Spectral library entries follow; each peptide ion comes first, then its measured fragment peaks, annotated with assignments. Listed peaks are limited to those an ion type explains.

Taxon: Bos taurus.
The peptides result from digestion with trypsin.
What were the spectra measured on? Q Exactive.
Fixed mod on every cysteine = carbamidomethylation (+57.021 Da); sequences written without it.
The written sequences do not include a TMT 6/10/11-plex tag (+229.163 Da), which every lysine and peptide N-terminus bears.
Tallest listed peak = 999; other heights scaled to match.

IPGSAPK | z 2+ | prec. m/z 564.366
155.082 27 PG internal
230.171 999 whole tag
242.114 36 PGS internal
313.151 22 PGSA internal
315.260 341 a1
343.255 360 b1
376.276 108 y1
393.240 27 y6++
473.330 344 y2
544.367 35 y3
655.398 25 b5
688.420 44 y5
785.473 461 y6
Estimated confidence: secure, 98%